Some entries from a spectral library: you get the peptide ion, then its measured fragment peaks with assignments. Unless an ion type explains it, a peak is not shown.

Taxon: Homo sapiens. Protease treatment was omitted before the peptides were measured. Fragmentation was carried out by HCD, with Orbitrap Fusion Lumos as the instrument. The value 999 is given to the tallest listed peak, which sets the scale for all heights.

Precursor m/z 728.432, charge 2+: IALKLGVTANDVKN
  157.1333|170 "a2"
  185.1280|439 "b2"
  244.1284|134 "y2-NH3"
  261.1554|633 "y2"
  298.2114|200 "b3"
  360.2233|279 "y3"
  426.3072|187 "b4"
  521.3798|166 "b5-H2O"
  539.3913|464 "b5"
  548.8208|211 "b11++"
  579.8267|185 "y11++"
  589.2960|107 "y5"
  596.4122|123 "b6"
  636.3707|158 "y12++"
  671.8903|158 "y13++"
  695.4803|188 "b7"
  719.9160|178 "prec-NH3++"
  761.3797|273 "y7"
  796.5311|115 "b8"
  860.4499|113 "y8"
  900.4435|111 "y9-NH3"
  917.4690|999 "y9"
  1030.5526|799 "y10"
  1096.6342|506 "b11"
  1158.6448|238 "y11"
  1195.7028|404 "b12"
Posterior probability: 0.99

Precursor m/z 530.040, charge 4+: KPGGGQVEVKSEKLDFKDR
  120.0805|77 "immonium F"
  175.1189|101 "y1"
  283.1578|255 "y4++"
  397.2148|85 "b5"
  455.5881|147 "y11+++"
  498.0152|178 "y18++++"
  498.2668|251 "y18++++ M+1"
  525.2743|166 "b6"
  525.5367|236 "prec-H2O++++"
  525.7856|679 "y8++"
  565.3077|249 "y4"
  569.3001|198 "y9++"
  624.3440|109 "b7"
  631.3320|177 "y17+++"
  633.3457|277 "y10++"
  662.8654|83 "b13++"
  663.3691|88 "b13++ M+1"
  663.6839|999 "y18+++"
  680.3346|184 "y5"
  682.8802|179 "y11++"
  747.4017|144 "y12++"
  753.3864|186 "b8"
  776.9198|138 "b15++"
  793.4214|98 "y6"
  852.4583|107 "b9"
  946.4967|201 "y17++"
Posterior probability: 0.99